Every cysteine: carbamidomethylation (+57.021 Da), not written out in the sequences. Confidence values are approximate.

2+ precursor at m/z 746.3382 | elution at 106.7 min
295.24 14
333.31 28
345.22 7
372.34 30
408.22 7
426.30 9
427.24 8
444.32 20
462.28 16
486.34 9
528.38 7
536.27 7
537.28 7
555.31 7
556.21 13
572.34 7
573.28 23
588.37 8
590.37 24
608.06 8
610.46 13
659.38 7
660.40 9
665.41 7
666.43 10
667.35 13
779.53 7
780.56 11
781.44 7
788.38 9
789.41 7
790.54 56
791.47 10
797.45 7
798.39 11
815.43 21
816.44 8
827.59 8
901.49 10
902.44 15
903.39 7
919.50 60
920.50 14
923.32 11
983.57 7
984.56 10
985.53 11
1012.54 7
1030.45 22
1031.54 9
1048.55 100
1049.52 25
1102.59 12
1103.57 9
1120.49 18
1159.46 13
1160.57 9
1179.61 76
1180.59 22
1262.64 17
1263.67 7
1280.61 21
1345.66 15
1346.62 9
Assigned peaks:
- 333.31: y2 +WK
- 462.28: y3 +E
- 590.37: y4 +Q
- 790.54: y6 +LS
- 919.50: y7 +E
- 1048.55: y8 +E
- 1179.61: y9 +M
- 1280.61: y10 +T
- 573.28: b5
- 815.43: b7 +EL
- 902.44: b8 +S
- 1030.45: b9 +Q
- 1159.46: b10 +E
- 1345.66: b11 +W
- 572.34: y4-H2O
- 659.38: y5-H2O
- 660.40: y5-NH3
- 901.49: y7-H2O
- 1262.64: y10-H2O
- 295.24: b3-H2O
- 426.30: b4-H2O
- 555.31: b5-H2O
- 556.21: b5-NH3
- 797.45: b7-H2O
- 798.39: b7-NH3
- 1012.54: b9-H2O
- 444.32: b4 or y3-H2O
- 791.47: y6 iso1
- 816.44: b7 iso1
- 903.39: b8 iso1
- 920.50: y7 iso1
- 1049.52: y8 iso1
- 1160.57: b10 iso1
- 1180.59: y9 iso1
- 1346.62: b11 iso1
Ranked matches:
1. NPTMEELSQEWK (0.90)
Mods: none
Molecular formula: C64H98N16O23S
Error: -6.2 ppm
Bonds covered: 10 of 11
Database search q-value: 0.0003
Protein match: Putative amidase (Bd2708, Q6MJR1)

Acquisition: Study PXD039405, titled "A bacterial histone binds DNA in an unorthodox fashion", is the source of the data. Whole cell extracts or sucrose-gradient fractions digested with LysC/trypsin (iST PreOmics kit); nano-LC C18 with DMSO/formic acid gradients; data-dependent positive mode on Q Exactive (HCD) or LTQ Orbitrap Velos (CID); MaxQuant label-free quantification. Proteins were cut into peptides with trypsin. The technique used to fragment the peptides was CID. Fragment m/z values are accurate only to about 0.5.